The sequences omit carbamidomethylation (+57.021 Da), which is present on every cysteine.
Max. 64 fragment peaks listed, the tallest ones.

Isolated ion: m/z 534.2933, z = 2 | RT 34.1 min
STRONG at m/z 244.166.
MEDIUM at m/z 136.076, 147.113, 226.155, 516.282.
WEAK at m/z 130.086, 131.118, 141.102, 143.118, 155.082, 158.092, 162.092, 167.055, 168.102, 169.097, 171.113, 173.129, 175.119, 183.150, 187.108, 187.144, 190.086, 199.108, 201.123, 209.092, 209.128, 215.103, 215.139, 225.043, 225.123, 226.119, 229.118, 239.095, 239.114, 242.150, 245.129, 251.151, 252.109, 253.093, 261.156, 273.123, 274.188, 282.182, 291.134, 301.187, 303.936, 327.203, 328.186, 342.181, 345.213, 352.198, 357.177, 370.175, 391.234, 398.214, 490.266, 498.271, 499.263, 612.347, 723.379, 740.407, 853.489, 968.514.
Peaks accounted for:
| m/z | ion |
|---|---|
| 147.113 | y1 +K |
| 261.156 | y2 +N |
| 398.214 | y3 +H |
| 499.263 | y4 +T |
| 612.347 | y5 +L |
| 740.407 | y6 +Q |
| 853.489 | y7 +L |
| 968.514 | y8 +D |
| 215.103 | b2 +VD |
| 328.186 | b3 +L |
| 130.086 | y1-NH3 |
| 723.379 | y6-NH3 |
| 187.108 | a2 |
| 352.198 | internal-LTH |
| 357.177 | internal-DLQ |
Likeliest peptide: VDLQLTHNK 0.90
Formula: C46H78N14O15
Matched intensity: 24%
Cleavages seen: 8 of 8
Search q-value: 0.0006
Specificity: one end was not made by the enzyme
Stretches of unproven order: none

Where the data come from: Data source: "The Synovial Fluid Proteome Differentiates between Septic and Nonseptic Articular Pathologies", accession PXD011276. Organism of origin: Equus caballus. Experimental condition: material: synovial fluid; health: osteochondrosis; extract: ProteoMiner low-abundance protein enrichment, on-bead tryptic digest. Digestion was done with trypsin. Source instrument: Q Exactive.